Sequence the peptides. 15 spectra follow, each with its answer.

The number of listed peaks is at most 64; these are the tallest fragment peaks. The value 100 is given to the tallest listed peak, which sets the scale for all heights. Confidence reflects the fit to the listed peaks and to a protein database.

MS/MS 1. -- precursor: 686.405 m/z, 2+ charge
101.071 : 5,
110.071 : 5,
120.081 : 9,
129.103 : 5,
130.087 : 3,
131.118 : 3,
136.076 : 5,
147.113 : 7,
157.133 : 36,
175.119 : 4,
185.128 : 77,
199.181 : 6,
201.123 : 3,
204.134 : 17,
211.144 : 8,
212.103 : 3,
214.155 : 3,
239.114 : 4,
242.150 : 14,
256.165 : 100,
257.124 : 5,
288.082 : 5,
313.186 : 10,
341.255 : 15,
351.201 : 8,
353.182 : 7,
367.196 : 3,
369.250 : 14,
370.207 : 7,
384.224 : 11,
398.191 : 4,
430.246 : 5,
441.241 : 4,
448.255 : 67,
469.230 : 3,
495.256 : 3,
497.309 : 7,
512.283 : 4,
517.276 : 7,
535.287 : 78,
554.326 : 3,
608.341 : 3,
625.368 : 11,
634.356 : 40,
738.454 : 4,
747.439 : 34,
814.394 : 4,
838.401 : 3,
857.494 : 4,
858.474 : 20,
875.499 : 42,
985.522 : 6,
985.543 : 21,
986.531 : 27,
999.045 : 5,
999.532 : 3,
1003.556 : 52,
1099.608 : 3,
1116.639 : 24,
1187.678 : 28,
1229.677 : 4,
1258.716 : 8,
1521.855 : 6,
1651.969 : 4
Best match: IAALQQLVSPFGK (0.99)
Monoisotopic mass: 1370.7922 Da
Share of listed intensity explained: 88%
Bond coverage: 12 of 12
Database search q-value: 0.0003
Neutral mass: 1370.795 Da
Labelled peaks: 101.071: imm Q, 120.081: imm F, 129.103: y1-H2O, 130.087: y1-NH3, 147.113: y1, 157.133: a2, 185.128: b2, 204.134: y2, 214.155: internal-LQ-CO, 242.150: internal-LQ, 256.165: b3, 257.124: internal-QQ, 313.186: internal-ALQ, 341.255: a4, 351.201: y3, 369.250: b4, 370.207: internal-LQQ, 384.224: internal-AALQ, 430.246: y4-H2O, 448.255: y4, 497.309: b5, 517.276: y5-H2O, 535.287: y5, 608.341: b6-NH3, 625.368: b6, 634.356: y6, 738.454: b7, 747.439: y7, 857.494: y8-H2O, 858.474: y8-NH3, 875.499: y8, 985.543: y9-H2O, 986.531: y9-NH3, 1003.556: y9, 1099.608: y10-NH3, 1116.639: y10, 1187.678: y11, 1258.716: y12

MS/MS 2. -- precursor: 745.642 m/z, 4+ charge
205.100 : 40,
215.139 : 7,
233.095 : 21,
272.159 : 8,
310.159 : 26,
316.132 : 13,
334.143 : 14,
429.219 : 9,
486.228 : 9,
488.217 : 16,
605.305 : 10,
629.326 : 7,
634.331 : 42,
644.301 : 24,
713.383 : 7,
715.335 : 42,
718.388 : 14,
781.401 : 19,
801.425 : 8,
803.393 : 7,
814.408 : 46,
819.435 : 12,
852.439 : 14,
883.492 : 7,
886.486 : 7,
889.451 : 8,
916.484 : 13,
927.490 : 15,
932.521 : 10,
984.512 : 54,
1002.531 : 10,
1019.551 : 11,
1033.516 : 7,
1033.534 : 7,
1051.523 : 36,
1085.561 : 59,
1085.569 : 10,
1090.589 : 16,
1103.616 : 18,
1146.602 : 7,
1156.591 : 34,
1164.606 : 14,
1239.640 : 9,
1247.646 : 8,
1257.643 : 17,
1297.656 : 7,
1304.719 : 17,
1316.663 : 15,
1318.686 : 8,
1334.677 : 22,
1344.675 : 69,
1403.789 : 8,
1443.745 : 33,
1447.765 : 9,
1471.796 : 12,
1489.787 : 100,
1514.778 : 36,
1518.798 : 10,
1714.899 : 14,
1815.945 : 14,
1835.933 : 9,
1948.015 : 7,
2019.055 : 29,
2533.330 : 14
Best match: TMTLPAHEGLITSLAVSTATGLVASASHDK (0.99)
Monoisotopic mass: 2978.5383 Da
Share of listed intensity explained: 60%
Bond coverage: 18 of 29
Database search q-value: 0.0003
Neutral mass: 2978.539 Da
Labelled peaks: 205.100: a2, 215.139: internal-TL, 233.095: b2, 272.159: internal-SLA, 316.132: b3-H2O, 334.143: b3, 429.219: b4-H2O, 486.228: y4, 605.305: internal-PAHEGL, 629.326: y13^2, 644.301: y6, 715.335: y7, 814.408: y8, 916.484: y28^3, 927.490: y9, 984.512: y10, 1033.516: b10-H2O, 1051.523: b10, 1085.561: y11, 1146.602: b11-H2O, 1156.591: y12, 1164.606: b11, 1239.640: y13-H2O, 1257.643: y13, 1334.677: b13-H2O, 1344.675: y14, 1443.745: y15, 1447.765: b14-H2O, 1514.778: y16, 1518.798: b15-H2O, 1714.899: y18, 1815.945: y19, 2533.330: y26

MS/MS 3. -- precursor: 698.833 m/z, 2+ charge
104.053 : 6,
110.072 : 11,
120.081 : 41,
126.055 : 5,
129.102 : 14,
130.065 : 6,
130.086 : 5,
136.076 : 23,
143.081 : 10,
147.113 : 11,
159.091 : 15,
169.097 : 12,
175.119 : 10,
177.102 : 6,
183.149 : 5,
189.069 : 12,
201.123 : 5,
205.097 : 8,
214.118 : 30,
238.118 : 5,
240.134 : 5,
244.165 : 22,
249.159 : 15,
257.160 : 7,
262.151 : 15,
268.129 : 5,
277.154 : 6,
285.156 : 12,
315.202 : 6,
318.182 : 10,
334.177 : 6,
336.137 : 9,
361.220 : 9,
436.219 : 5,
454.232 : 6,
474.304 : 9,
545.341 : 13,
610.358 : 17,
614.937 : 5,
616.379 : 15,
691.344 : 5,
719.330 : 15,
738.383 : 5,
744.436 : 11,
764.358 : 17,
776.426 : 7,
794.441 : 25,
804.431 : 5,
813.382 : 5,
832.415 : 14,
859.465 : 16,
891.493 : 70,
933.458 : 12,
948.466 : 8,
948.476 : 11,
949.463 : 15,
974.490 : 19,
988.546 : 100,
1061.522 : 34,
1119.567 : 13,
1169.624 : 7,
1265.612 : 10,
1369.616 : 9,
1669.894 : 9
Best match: MGFSDDQAALVSR (0.99)
Monoisotopic mass: 1395.6453 Da
Share of listed intensity explained: 26%
Bond coverage: 12 of 12
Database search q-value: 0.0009
Neutral mass: 1395.651 Da
Labelled peaks: 104.053: imm M, 120.081: imm F, 175.119: y1, 189.069: b2, 262.151: y2, 336.137: b3, 361.220: y3, 474.304: y4, 545.341: y5, 616.379: y6, 744.436: y7, 859.465: y8, 974.490: y9, 1061.522: y10, 1265.612: y12

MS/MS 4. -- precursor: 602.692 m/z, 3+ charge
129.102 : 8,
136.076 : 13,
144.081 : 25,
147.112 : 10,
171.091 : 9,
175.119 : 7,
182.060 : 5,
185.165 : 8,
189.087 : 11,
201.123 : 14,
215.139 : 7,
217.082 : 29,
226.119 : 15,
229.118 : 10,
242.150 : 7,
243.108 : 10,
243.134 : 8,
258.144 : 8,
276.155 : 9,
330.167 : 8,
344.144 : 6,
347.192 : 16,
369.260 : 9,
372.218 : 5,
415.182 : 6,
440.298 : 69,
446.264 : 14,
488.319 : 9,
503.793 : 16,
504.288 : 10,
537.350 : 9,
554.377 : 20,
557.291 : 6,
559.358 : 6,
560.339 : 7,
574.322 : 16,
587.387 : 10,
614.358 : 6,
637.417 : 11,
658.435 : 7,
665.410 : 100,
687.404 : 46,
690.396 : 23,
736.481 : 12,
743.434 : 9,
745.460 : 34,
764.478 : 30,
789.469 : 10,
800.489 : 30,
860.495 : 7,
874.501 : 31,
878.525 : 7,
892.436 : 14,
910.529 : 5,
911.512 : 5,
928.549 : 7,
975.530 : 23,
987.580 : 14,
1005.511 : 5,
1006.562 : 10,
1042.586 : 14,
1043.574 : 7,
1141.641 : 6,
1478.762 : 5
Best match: RLVAPQVNQLLQVAEK (0.99)
Monoisotopic mass: 1805.0523 Da
Share of listed intensity explained: 55%
Bond coverage: 13 of 15
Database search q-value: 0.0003
Neutral mass: 1805.054 Da
Labelled peaks: 129.102: y1-H2O, 147.112: y1, 226.119: internal-PQ, 242.150: internal-QL, 243.108: internal-NQ, 258.144: y2-H2O, 276.155: y2, 330.167: y3-NH3, 347.192: y3, 369.260: b3, 440.298: b4, 446.264: y4, 503.793: b9^2, 537.350: b5, 557.291: y5-NH3, 560.339: b10^2, 574.322: y5, 637.417: a6, 665.410: b6, 687.404: y6, 736.481: a7, 764.478: b7, 800.489: y7, 878.525: b8, 910.529: y8-H2O, 911.512: y8-NH3, 928.549: y8, 1042.586: y9, 1141.641: y10

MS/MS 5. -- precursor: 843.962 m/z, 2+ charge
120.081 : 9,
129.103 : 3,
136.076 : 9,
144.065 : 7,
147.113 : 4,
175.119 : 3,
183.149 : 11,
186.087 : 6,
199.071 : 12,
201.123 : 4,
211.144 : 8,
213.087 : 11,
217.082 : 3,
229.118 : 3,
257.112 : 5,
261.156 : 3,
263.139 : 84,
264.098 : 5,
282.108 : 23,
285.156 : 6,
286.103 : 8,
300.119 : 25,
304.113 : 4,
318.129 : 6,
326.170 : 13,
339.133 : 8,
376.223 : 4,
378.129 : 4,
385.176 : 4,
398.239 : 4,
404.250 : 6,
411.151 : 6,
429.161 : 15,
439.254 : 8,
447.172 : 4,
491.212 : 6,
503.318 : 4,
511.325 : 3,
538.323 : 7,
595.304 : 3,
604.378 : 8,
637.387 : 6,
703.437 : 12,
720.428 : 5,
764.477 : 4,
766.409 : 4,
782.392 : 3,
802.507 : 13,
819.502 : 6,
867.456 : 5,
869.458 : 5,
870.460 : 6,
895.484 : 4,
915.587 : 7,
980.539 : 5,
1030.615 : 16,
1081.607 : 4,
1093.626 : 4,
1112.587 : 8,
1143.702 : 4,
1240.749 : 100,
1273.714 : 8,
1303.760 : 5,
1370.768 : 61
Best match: [Acetyl]-TSSEPLDLVVTVVSAK (0.99)
Monoisotopic mass: 1685.9087 Da
Share of listed intensity explained: 43%
Bond coverage: 11 of 15
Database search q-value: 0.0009
Neutral mass: 1685.909 Da
Labelled peaks: 129.103: y1-H2O, 144.065: b1, 147.113: y1, 201.123: y2-NH3, 213.087: b2-H2O, 286.103: internal-SSE-H2O, 300.119: b3-H2O, 304.113: internal-SSE, 318.129: b3, 326.170: internal-PLD, 404.250: y4, 429.161: b4-H2O, 439.254: internal-PLDL, 447.172: b4, 503.318: y5, 538.323: internal-PLDLV, 637.387: internal-PLDLVV, 703.437: y7, 802.507: y8, 915.587: y9, 1030.615: y10, 1143.702: y11, 1240.749: y12

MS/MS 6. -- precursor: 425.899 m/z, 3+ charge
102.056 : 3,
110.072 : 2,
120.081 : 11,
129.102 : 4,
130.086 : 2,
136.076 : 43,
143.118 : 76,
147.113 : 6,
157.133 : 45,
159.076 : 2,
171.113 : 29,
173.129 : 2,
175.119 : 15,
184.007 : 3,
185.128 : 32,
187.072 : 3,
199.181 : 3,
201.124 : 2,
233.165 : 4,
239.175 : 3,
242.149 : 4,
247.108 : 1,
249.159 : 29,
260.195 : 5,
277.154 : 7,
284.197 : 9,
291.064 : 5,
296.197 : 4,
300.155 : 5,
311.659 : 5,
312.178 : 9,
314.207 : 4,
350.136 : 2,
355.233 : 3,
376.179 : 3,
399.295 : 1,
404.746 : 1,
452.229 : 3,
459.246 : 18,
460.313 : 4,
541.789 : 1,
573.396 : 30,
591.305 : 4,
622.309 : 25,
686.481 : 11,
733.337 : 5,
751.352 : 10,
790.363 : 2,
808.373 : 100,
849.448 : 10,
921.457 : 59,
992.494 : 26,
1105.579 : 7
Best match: GLLALGEYFHR (0.99)
Monoisotopic mass: 1274.6772 Da
Share of listed intensity explained: 79%
Bond coverage: 9 of 10
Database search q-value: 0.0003
Neutral mass: 1274.675 Da
Labelled peaks: 102.056: imm E, 110.072: imm H, 120.081: imm F, 136.076: imm Y, 143.118: a2, 157.133: internal-LA-CO, 159.076: internal-GE-CO, 171.113: b2, 175.119: y1, 185.128: internal-LA, 187.072: internal-GE, 242.149: internal-ALG, 284.197: b3, 300.155: internal-LGE, 311.659: y4^2, 312.178: y2, 350.136: internal-GEY, 355.233: b4, 376.179: y5^2, 452.229: y7-H2O^2, 459.246: y3, 622.309: y4, 733.337: y5-H2O, 751.352: y5, 790.363: y6-H2O, 808.373: y6, 921.457: y7, 992.494: y8, 1105.579: y9

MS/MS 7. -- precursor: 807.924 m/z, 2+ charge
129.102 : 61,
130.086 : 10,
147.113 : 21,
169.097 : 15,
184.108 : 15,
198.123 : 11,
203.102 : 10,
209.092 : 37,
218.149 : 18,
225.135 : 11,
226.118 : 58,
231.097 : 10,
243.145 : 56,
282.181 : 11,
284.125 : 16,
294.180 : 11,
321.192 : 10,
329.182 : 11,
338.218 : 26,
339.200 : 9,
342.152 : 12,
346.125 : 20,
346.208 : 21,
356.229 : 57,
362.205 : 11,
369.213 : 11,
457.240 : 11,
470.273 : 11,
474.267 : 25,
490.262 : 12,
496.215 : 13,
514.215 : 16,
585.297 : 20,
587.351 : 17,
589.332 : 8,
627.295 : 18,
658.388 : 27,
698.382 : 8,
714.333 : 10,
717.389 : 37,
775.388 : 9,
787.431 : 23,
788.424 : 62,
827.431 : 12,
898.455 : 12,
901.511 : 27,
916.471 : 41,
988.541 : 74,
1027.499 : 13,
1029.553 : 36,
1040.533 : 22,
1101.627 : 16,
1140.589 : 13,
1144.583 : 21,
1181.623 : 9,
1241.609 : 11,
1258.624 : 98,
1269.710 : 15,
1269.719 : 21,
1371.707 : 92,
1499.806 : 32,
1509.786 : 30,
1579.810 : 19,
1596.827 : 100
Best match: TEDPALSIAGAVQSQK (0.99)
Monoisotopic mass: 1613.8261 Da
Share of listed intensity explained: 32%
Bond coverage: 11 of 15
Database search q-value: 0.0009
Neutral mass: 1613.833 Da
Labelled peaks: 129.102: y1-H2O, 130.086: y1-NH3, 147.113: y1, 203.102: a2, 231.097: b2, 282.181: internal-PAL, 284.125: internal-DPA, 329.182: internal-SIAG, 346.125: b3, 362.205: y3, 369.213: internal-PALS, 490.262: y4, 514.215: b5, 589.332: y5, 627.295: b6, 714.333: b7, 717.389: y7, 788.424: y8, 898.455: b9, 901.511: y9, 988.541: y10, 1101.627: y11, 1269.719: y13
Further peaks fit a co-eluting peptide: NKLNDLEEALQQAK/2 at m/z 807.43, with 218.149: y2, 243.145: b2, 346.208: y3, 356.229: b3, 470.273: b4, 474.267: y4, 585.297: b5, 587.351: y5, 658.388: y6, 698.382: b6, 787.431: y7, 827.431: b7, 916.471: y8, 1029.553: y9, 1140.589: b10, 1144.583: y10, 1258.624: y11, 1371.707: y12, 1499.806: y13

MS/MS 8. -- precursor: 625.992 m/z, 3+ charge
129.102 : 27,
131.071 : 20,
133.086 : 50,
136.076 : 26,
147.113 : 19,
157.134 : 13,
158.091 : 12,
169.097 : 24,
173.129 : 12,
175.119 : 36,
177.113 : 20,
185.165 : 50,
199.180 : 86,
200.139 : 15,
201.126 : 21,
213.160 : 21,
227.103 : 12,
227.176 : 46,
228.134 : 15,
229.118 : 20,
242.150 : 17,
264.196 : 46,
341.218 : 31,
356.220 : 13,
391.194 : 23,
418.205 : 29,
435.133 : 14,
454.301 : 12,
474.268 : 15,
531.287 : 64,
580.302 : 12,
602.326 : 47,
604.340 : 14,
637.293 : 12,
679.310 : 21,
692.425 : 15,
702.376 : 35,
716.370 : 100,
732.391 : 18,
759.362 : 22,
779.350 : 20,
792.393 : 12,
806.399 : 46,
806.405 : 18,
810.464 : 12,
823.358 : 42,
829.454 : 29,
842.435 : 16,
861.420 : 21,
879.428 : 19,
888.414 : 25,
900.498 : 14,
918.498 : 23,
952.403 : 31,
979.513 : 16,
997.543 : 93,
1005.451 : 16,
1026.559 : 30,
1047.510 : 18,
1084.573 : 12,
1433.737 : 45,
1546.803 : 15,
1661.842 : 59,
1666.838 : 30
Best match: LIEYC[Carbamidomethyl]LSPAINALQDR (0.99)
Monoisotopic mass: 1874.9560 Da
Share of listed intensity explained: 43%
Bond coverage: 12 of 15
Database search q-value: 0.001
Neutral mass: 1874.954 Da
Labelled peaks: 136.076: imm Y, 158.091: y1-NH3, 169.097: internal-PA, 175.119: y1, 199.180: a2, 200.139: internal-IN-CO, 227.176: b2, 228.134: internal-IN, 242.150: internal-LQ, 356.220: b3, 418.205: y3, 531.287: y4, 602.326: y5, 679.310: b5, 716.370: y6, 792.393: b6, 829.454: y7, 861.420: b7-H2O, 879.428: b7, 900.498: y8, 997.543: y9, 1047.510: b9, 1084.573: y10

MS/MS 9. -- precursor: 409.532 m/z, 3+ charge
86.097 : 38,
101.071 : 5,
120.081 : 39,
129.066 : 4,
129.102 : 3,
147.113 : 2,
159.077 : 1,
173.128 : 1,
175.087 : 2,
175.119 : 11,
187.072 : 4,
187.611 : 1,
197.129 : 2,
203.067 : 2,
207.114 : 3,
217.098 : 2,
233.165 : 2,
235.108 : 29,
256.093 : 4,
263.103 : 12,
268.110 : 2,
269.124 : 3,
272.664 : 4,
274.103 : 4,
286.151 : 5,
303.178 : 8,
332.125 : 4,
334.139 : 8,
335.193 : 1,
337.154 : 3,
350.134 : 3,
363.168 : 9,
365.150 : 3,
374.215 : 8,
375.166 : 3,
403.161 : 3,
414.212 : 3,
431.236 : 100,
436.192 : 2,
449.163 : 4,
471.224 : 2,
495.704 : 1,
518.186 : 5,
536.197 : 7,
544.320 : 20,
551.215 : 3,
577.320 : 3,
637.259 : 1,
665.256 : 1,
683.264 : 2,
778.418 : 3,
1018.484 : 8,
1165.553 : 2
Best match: DFADSFLGAQR (0.99)
Monoisotopic mass: 1225.5728 Da
Share of listed intensity explained: 84%
Bond coverage: 9 of 10
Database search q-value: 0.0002
Neutral mass: 1225.574 Da
Labelled peaks: 86.097: imm L/I, 101.071: imm Q, 120.081: imm F, 129.066: internal-GA, 159.077: internal-AD-CO, 175.119: y1, 187.072: internal-AD, 187.611: y3^2, 203.067: internal-DS, 235.108: a2, 256.093: internal-ADS-H2O, 263.103: b2, 272.664: y5^2, 274.103: internal-ADS, 286.151: y2-NH3, 303.178: y2, 332.125: internal-DSF-H2O, 334.139: b3, 350.134: internal-DSF, 374.215: y3, 414.212: y4-NH3, 431.236: y4, 449.163: b4, 518.186: b5-H2O, 536.197: b5, 544.320: y5, 665.256: b6-H2O, 683.264: b6, 778.418: y7

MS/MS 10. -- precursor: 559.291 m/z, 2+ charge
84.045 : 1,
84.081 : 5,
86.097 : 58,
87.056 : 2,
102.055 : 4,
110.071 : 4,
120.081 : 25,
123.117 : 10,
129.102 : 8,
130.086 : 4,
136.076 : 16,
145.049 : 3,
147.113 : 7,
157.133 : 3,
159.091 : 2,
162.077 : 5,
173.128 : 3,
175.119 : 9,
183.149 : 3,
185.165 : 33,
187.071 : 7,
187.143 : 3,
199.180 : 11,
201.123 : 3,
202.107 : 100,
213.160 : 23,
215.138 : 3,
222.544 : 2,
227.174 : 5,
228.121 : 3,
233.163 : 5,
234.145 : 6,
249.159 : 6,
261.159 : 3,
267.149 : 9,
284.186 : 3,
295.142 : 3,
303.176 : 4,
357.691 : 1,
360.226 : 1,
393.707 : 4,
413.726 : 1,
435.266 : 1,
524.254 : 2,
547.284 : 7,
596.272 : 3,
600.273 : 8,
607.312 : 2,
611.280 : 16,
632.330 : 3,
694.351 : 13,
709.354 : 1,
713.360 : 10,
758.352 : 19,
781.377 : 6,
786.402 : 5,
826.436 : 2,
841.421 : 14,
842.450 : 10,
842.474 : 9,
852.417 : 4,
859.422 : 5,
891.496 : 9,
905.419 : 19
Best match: VLFFSTM[Oxidation]TR (0.98)
Monoisotopic mass: 1116.5638 Da
Share of listed intensity explained: 41%
Bond coverage: 5 of 8
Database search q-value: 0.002
Neutral mass: 1116.567 Da
Labelled peaks: 86.097: imm L/I, 120.081: imm F, 175.119: y1, 185.165: a2, 213.160: b2, 360.226: b3, 524.254: y4, 547.284: y5-CH4SO, 611.280: y5, 694.351: y6-CH4SO, 758.352: y6, 841.421: y7-CH4SO, 905.419: y7

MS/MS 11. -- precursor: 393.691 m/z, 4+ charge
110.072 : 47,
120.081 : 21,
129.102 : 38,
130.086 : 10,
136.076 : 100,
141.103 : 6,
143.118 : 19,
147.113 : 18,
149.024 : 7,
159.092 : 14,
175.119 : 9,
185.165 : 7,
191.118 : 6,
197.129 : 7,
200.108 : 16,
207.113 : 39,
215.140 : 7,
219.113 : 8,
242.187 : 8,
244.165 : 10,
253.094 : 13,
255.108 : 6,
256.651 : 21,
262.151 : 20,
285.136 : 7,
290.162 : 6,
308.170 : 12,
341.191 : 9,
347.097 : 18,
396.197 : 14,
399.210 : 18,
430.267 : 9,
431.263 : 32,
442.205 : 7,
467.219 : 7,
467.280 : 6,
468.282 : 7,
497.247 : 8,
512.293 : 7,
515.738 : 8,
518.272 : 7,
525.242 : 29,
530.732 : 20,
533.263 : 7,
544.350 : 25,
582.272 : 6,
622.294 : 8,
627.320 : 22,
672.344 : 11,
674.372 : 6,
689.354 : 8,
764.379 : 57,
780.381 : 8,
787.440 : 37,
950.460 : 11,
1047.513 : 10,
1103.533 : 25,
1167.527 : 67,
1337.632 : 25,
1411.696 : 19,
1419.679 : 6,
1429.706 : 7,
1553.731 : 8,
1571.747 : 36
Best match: AYGIHFATEM[Oxidation]C[Carbamidomethyl]KK (0.90)
Monoisotopic mass: 1570.7272 Da
Share of listed intensity explained: 39%
Bond coverage: 6 of 12
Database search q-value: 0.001
Neutral mass: 1570.735 Da
Labelled peaks: 110.072: imm H, 120.081: imm F, 129.102: y1-H2O, 130.086: y1-NH3, 136.076: imm Y, 147.113: y1, 207.113: a2, 308.170: internal-GIH, 442.205: y7^2, 515.738: y8^2, 518.272: y4-CH4SO, 582.272: y4, 1103.533: y9-CH4SO, 1167.527: y9, 1337.632: y11

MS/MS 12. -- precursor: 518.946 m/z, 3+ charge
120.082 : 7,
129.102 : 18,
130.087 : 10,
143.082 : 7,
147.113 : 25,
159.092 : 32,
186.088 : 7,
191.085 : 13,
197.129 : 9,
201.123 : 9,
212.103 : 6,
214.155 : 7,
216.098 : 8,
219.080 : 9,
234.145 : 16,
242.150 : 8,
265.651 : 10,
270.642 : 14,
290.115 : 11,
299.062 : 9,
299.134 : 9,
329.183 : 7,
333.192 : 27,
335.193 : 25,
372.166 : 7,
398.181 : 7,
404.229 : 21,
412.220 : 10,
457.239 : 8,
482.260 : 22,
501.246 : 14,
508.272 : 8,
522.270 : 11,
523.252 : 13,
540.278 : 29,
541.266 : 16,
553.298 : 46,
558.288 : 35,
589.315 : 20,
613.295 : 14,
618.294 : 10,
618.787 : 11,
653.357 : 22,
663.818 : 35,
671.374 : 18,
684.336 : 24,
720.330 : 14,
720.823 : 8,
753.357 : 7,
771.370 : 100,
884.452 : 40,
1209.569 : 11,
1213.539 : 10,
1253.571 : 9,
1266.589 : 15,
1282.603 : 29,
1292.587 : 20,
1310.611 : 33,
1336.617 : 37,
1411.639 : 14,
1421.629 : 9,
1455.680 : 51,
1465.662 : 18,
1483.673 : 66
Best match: QLSQTLISMAFTSK (0.99)
Monoisotopic mass: 1553.8123 Da
Share of listed intensity explained: 48%
Bond coverage: 12 of 13
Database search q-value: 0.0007
Neutral mass: 1553.816 Da
Labelled peaks: 120.082: imm F, 129.102: y1-H2O, 130.087: y1-NH3, 147.113: y1, 159.092: y3-H2O^2, 191.085: internal-SM-CO, 201.123: internal-LS, 214.155: a2, 216.098: internal-SQ, 219.080: internal-SM, 234.145: y2, 242.150: b2, 290.115: internal-SMA, 329.183: b3, 335.193: y3, 457.239: b4, 482.260: y4, 540.278: b5-H2O, 541.266: b5-NH3, 553.298: y5, 558.288: b5, 653.357: b6-H2O, 671.374: b6, 684.336: y6, 753.357: y7-H2O, 771.370: y7, 884.452: y8

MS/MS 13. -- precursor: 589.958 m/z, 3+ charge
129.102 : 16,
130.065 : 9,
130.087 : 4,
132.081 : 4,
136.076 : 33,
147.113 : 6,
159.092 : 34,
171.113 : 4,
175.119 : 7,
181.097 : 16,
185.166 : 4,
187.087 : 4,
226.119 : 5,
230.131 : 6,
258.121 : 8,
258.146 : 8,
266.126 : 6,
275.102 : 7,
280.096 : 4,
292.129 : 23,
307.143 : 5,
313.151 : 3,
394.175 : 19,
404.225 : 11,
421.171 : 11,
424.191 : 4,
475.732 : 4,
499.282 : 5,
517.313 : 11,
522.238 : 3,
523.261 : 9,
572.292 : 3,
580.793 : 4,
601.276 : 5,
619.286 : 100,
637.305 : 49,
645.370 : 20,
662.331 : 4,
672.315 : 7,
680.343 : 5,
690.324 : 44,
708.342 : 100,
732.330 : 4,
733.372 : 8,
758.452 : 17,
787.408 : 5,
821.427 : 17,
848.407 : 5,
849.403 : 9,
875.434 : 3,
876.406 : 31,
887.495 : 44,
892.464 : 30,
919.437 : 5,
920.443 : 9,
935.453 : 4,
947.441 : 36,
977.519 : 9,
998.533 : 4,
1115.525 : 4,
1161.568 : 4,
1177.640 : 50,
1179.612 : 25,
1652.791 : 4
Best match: HQASVNAIAWAPQSC[Carbamidomethyl]K (0.99)
Monoisotopic mass: 1766.8522 Da
Share of listed intensity explained: 58%
Bond coverage: 13 of 15
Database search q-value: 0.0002
Neutral mass: 1766.852 Da
Labelled peaks: 129.102: y1-H2O, 130.087: y1-NH3, 147.113: y1, 159.092: imm W, 226.119: internal-PQ, 258.121: internal-AW, 258.146: internal-ASV, 266.126: b2, 307.143: y2, 313.151: internal-PQS, 394.175: y3, 424.191: b4, 522.238: y4, 523.261: b5, 601.276: y5-H2O, 619.286: y5, 637.305: b6, 672.315: y6-H2O, 680.343: a7, 690.324: y6, 708.342: b7, 821.427: b8, 875.434: b9-NH3, 876.406: y7, 892.464: b9, 947.441: y8

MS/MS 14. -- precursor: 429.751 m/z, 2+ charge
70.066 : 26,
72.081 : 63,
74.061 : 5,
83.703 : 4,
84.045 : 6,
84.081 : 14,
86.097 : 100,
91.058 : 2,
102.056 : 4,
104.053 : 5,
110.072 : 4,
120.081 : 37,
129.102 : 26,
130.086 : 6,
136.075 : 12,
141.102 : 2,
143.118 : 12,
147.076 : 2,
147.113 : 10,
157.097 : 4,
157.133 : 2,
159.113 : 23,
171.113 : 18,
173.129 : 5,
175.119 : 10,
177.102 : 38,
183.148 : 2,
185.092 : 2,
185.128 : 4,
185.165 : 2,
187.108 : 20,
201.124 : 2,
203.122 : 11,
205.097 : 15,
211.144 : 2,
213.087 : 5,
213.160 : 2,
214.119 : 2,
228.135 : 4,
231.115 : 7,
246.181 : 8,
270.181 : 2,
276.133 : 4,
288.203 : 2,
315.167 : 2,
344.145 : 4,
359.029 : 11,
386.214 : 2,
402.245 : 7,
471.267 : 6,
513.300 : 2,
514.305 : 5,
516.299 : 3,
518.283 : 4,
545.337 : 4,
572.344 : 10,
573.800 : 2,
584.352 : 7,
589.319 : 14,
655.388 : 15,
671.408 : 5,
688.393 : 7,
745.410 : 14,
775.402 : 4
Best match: IGGIEEIK (0.95)
Monoisotopic mass: 857.4858 Da
Share of listed intensity explained: 34%
Bond coverage: 5 of 7
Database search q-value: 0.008
Neutral mass: 857.487 Da
Labelled peaks: 84.045: imm E-H2O, 84.081: imm K-NH3, 86.097: imm L/I, 102.056: imm E, 129.102: y1-H2O, 130.086: y1-NH3, 143.118: a2, 147.113: y1, 171.113: b2, 228.135: b3, 518.283: y4, 688.393: y6, 745.410: y7

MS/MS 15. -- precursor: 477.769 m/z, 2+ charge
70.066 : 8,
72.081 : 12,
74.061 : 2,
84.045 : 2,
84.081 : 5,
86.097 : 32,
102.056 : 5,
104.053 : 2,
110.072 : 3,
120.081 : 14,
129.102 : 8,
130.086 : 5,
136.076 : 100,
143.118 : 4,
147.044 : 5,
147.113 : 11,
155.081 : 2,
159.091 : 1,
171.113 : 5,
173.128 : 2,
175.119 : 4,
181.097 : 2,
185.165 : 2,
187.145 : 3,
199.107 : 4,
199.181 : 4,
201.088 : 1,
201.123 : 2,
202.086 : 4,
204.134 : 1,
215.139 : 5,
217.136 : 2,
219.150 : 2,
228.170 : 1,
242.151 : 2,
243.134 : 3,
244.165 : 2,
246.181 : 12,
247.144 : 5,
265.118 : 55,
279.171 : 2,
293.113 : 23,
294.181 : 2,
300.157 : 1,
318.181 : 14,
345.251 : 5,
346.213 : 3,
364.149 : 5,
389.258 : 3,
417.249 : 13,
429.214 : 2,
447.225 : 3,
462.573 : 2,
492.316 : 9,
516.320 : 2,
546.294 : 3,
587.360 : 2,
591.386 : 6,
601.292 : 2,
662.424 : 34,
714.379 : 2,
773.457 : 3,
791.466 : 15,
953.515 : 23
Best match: YEAVFVVK (0.99)
Monoisotopic mass: 953.5222 Da
Share of listed intensity explained: 73%
Bond coverage: 7 of 7
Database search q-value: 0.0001
Neutral mass: 953.523 Da
Labelled peaks: 72.081: imm V, 84.045: imm E-H2O, 84.081: imm K-NH3, 102.056: imm E, 120.081: imm F, 129.102: y1-H2O, 130.086: y1-NH3, 136.076: imm Y, 143.118: internal-AV-CO, 147.113: y1, 171.113: internal-AV, 201.088: internal-EA, 219.150: internal-VF-CO, 228.170: y2-H2O, 246.181: y2, 247.144: internal-VF, 265.118: a2, 293.113: b2, 300.157: internal-EAV, 318.181: internal-AVF, 345.251: y3, 346.213: internal-VFV, 364.149: b3, 417.249: internal-AVFV, 447.225: internal-EAVF, 492.316: y4, 591.386: y5, 662.424: y6, 773.457: y7-H2O, 791.466: y7

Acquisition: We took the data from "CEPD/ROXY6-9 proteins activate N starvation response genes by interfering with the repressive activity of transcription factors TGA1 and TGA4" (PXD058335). The analysed material came from Arabidopsis thaliana. The sample was digested using trypsin. MS instrument: Q Exactive HF. The software merged each recognised isotope cluster into one peak at charge 1.